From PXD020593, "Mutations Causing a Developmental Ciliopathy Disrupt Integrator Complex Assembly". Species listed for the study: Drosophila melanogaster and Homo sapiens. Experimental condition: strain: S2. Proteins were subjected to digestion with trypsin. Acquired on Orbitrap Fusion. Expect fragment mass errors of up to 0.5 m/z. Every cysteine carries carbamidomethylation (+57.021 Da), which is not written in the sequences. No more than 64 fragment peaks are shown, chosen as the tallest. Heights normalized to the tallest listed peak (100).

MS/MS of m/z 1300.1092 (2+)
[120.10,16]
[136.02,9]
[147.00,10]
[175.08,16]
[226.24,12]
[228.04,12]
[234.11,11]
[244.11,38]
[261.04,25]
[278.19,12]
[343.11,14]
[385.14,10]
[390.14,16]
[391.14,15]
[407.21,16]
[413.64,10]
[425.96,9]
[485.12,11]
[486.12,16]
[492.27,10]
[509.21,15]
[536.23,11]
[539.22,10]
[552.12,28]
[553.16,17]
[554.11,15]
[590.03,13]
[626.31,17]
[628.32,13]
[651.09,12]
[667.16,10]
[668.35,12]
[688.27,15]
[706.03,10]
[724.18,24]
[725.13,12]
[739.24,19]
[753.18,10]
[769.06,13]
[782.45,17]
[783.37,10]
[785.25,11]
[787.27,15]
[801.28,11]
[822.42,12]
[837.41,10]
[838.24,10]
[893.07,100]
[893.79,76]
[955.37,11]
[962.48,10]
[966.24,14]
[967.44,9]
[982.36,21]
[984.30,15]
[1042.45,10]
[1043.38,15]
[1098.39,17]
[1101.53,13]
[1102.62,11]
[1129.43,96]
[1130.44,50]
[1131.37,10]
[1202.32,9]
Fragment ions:
147.00: y1
278.19: y2
492.27: y4
966.24: y9
228.04: b2
486.12: b4
688.27: b6
801.28: b7
261.04: y2-NH3
120.10: imm. F
967.44: y9 M+1
Proposed peptides:
- VQEETTLVDDPFQMKTGGMVDMK (confidence 90%)
- LFEYGGFPPESNYLFLGDYVDR selected as M+1 (confidence 5%)
Different peptides fit this precursor.
PTMs: none | Chemical formula: C110H179N27O39S3 | Calculated mass: 2598.2016 Da | Precursor mass error: +0.9 ppm | Matched intensity: 13% | Backbone bonds with an ion: 8 of 22 | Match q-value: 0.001 | Source protein: Splicing factor C9orf78 (C9orf78, Q9NZ63) | Precursor neutral mass: 2598.204 Da | Residues whose order the peaks leave open: V1-Q2, V8-M14, K15-M19, V20-D21